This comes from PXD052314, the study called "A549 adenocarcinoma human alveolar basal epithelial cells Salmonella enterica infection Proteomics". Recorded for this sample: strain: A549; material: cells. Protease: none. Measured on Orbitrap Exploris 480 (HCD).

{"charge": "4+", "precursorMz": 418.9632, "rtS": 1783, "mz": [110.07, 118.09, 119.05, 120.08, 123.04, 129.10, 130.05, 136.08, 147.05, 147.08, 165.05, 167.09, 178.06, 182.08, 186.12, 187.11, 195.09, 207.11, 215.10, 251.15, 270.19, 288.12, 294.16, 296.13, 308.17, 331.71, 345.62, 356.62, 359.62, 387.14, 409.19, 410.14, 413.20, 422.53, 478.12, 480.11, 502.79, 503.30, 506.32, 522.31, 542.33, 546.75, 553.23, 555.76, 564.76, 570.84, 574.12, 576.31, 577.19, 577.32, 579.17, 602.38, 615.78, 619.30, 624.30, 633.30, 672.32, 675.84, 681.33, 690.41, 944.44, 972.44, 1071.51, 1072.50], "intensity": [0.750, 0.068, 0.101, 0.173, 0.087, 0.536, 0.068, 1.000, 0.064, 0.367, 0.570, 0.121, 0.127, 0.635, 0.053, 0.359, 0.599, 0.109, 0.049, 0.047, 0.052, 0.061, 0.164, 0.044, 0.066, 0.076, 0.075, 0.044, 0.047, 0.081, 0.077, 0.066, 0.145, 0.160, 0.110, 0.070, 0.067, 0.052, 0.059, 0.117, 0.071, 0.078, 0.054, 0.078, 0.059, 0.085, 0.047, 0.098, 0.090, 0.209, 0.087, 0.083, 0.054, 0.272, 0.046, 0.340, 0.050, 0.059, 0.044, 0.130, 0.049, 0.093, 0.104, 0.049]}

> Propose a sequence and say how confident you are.
* GHVDSGKSTTTGHLIY [99%]

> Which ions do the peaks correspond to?
- imm. H, 110.07
- imm. Y, 136.08
- a2, 167.09
- y1, 182.08
- int(GK), 186.12
- int(VD-CO), 187.11
- b2, 195.09
- int(VD), 215.10
- int(HL), 251.15
- b3, 294.16
- int(TGH), 296.13
- int(GHL), 308.17
- b4, 409.19
- b13 3+, 422.53
- b6, 553.23
- b12-H2O 2+, 555.76
- b12 2+, 564.76
- b13-H2O 2+, 624.30
- b13 2+, 633.30
- b7, 681.33
- b11, 1071.51

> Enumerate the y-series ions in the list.
y1.

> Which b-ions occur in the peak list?
b2, b3, b4, b6, b7, b11, b12 and b13.

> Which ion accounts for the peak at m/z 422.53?
You are looking at b13 3+ at m/z 422.53, which corresponds to the first 13 residues (GHVDSGKSTTTGH), charge 3+.